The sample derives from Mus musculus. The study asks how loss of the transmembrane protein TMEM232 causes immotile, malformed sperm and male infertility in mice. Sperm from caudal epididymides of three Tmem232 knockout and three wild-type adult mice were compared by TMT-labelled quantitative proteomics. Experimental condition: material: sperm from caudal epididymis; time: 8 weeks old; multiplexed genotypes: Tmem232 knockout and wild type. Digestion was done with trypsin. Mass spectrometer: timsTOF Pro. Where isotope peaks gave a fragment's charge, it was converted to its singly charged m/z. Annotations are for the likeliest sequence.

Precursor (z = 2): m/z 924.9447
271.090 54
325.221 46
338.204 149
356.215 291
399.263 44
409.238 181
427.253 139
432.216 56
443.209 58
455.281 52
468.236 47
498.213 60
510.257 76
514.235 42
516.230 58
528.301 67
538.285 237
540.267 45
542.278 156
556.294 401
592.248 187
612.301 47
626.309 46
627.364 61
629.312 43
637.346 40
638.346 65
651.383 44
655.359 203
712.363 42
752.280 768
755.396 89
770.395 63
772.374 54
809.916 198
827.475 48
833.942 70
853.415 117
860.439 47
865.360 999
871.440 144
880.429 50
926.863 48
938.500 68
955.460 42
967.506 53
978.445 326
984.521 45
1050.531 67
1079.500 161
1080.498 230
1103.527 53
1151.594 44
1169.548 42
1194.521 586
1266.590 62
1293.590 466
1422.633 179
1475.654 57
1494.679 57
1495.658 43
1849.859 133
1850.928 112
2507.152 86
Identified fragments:
432.216 → y(3)
592.248 → y(4)
752.280 → y(5)
865.360 → y(6)
978.445 → y(7)
1079.500 → y(8)
1194.521 → y(9)
1293.590 → y(10)
1422.633 → y(11)
356.215 → b(3)
427.253 → b(4)
556.294 → b(5)
655.359 → b(6)
770.395 → b(7)
871.440 → b(8)
984.521 → b(9)
1475.654 → y(12)-H2O
338.204 → b(3)-H2O
409.238 → b(4)-H2O
538.285 → b(5)-H2O
637.346 → b(6)-H2O
853.415 → b(8)-H2O
528.301 → a(5)
627.364 → a(6)
Best hit: ELLAEVDTILC(+57.02)C(+57.02)QER
Reliability: 99%
Mods: carbamidomethylation on C11 and carbamidomethylation on C12
Theoretical neutral mass: 1847.8757 Da
Error: -0.5 ppm
Bond coverage: 10 of 14
Protein's organism: Mus musculus
Neutral mass: 1847.875 Da
Residues the ladder does not order: E1-L3, Q13-R15